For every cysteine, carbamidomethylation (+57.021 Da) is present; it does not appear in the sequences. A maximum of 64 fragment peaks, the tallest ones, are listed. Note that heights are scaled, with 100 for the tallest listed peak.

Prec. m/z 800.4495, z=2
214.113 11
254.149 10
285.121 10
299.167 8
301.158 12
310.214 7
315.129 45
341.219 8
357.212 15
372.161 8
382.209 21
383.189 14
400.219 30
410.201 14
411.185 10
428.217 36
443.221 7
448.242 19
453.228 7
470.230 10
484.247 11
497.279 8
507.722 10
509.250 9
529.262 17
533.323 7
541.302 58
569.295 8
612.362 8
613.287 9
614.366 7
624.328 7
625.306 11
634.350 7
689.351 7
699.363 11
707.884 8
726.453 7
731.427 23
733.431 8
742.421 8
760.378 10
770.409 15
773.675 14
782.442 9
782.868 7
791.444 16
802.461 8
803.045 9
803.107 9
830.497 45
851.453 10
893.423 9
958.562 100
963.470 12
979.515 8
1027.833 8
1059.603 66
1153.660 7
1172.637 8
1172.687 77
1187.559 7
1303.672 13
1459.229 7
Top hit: EANILTGAVGLITEAK (confidence 99%)
Modified residues: none
Precursor error: -2.2 ppm
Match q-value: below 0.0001
Species: Flavobacterium johnsoniae
Neutral mass: 1598.884 Da
Annotation:
m/z 448.242: y4
m/z 731.427: y7
m/z 830.497: y8
m/z 958.562: y10
m/z 1059.603: y11
m/z 1172.687: y12
m/z 315.129: b3
m/z 428.217: b4
m/z 541.302: b5
m/z 699.363: b7
m/z 770.409: b8
m/z 410.201: b4-H2O
m/z 411.185: b4-NH3
m/z 624.328: b6-H2O
m/z 851.453: b9-H2O
m/z 400.219: a4
m/z 791.444: p-H2O++
m/z 341.219: internal NIL

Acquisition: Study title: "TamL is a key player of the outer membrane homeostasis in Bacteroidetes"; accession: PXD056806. Sample: Flavobacterium johnsoniae. The sample: medium: CYE medium. Digestion of the proteins employed trypsin. Instrument = timsTOF Pro.